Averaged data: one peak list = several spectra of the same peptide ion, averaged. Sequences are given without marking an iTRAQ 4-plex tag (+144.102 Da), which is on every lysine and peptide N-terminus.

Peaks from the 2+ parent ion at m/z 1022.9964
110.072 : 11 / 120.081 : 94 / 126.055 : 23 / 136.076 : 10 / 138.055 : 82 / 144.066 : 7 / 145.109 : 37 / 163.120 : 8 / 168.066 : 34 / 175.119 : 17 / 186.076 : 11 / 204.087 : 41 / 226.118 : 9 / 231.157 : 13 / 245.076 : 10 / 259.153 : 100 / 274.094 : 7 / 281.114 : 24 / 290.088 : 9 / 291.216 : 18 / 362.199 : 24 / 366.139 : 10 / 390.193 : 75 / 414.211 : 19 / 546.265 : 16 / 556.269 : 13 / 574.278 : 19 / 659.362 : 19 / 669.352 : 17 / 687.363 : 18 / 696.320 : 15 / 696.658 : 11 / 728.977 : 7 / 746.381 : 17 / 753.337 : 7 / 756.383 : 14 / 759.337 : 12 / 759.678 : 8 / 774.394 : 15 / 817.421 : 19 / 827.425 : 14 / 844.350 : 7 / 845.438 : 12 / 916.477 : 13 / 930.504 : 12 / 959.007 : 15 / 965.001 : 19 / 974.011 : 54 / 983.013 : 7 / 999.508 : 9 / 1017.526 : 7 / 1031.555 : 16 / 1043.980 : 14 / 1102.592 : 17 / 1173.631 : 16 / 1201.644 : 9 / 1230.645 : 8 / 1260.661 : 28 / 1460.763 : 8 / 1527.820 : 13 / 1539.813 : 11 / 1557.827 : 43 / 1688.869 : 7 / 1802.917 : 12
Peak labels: y1 +R at 175.119 | y8 at 844.350 | b1 +N at 259.153 | b2 +M at 390.193 | b4 +PS at 574.278 | b5 +L at 687.363 | b6 +S at 774.394 | b7 +A at 845.438 | b8 +A at 916.477 | b9 +T at 1017.526 | b11 +LA at 1201.644 | y6-H3PO4 at 546.265 | y8-H3PO4 at 746.381 | y9-H3PO4 at 817.421 | y10-H3PO4 at 930.504 | y11-H3PO4 at 1031.555 | y12-H3PO4 at 1102.592 | y13-H3PO4 at 1173.631 | y14-H3PO4 at 1260.661 | y16-H3PO4 at 1460.763 | y17-H3PO4 at 1557.827 | y18-H3PO4 at 1688.869 | b4-H2O at 556.269 | b5-H2O at 669.352 | b6-H2O at 756.383 | b7-H2O at 827.425 | b9-H2O at 999.508 | a1 at 231.157 | a2 at 362.199 | a5 at 659.362 | precursor-H3PO4^2+ at 974.011 | tag ion at 145.109
Proposed peptides:
* NMPSLSAATLASLGGTSS(ph)R (about even, 55%)
* NMPSLSAATLASLGGTS(ph)SR (less likely, 30%)
* NMPSLSAATLASLGGT(ph)SSR (less likely, 15%)
From protein: Leucine-rich repeat flightless-interacting protein 1 (Lrrfip1, Q3UZ39)
Protein positions: 67-85

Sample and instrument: The origin of the sample is Mus musculus. How were the ions fragmented? By HCD.